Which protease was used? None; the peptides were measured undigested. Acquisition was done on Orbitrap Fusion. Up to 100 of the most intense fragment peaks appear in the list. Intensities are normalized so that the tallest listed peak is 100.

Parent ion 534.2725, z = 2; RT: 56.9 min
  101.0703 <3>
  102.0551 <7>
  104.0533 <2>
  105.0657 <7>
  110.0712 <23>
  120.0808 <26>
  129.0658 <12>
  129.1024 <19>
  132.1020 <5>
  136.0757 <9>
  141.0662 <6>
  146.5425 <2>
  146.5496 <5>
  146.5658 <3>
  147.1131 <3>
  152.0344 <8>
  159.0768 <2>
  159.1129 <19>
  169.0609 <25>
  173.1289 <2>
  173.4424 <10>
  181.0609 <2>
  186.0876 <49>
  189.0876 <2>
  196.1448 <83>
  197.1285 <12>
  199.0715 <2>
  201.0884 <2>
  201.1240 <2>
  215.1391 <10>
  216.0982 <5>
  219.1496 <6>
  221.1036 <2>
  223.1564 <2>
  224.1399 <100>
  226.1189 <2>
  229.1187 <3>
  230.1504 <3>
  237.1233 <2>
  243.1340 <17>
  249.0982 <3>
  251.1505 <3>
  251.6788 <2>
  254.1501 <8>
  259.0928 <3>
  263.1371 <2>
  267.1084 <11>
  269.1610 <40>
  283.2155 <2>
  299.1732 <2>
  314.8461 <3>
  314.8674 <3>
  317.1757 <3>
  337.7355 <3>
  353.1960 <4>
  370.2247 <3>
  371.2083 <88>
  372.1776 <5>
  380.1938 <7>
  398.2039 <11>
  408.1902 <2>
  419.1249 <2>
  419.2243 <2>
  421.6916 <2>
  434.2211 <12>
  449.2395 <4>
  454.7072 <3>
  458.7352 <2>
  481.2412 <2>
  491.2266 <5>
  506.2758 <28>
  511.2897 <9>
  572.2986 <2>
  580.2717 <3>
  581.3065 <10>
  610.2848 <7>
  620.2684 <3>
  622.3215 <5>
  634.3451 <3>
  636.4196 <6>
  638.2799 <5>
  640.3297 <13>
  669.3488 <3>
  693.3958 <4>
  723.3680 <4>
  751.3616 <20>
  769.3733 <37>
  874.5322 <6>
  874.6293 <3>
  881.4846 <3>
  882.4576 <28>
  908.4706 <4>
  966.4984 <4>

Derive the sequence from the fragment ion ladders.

The precursor m/z of 534.2725 at charge 2+ translates to a neutral mass of 1066.530 Da.

From a start of water plus a proton (19.018), the y ions read from the C-terminal end:
y1 132.1020: +113.0842 = L/I
y2 269.1610: +137.0590 = H
y3 398.2039: +129.0429 = E
y4 511.2897: +113.0858 = L/I
y5 640.3297: +129.0400 = E
y6 769.3733: +129.0436 = E
y7 882.4576: +113.0843 = L/I
Whole peptide (MH+) minus the last y ion: 185.08 = a gap consistent with A + N, or G + Q

Beginning at a proton (1.007), read the b ions from the N-terminus:
b2 186.0876: +185.0803 = a gap consistent with A + N, or G + Q
b3 299.1732: +113.0856 = L/I

Putting the steps together: (185.0803 Da)LEELEHL. This is not a full sequence. Leu and Ile weigh the same, so both are written L.

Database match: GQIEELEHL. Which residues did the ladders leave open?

GQ weighs 185.080, for the gap of 185.0803.
The whole peptide comes to 1066.529 Da, against 1066.530 measured.

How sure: near certain, 99%
Annotated peaks: y(1) 132.10 | y(2) 269.16 | y(3) 398.20 | y(4) 511.29 | y(5) 640.33 | y(6) 769.37 | y(7) 882.46 | b(2) 186.09 | b(3) 299.17 | y(2)-H2O 251.15 | y(3)-H2O 380.19 | y(5)-H2O 622.32 | y(6)-H2O 751.36 | b(2)-NH3 169.06 | int(IEE) 372.18 | imm Q 101.07 | imm E 102.06 | imm H 110.07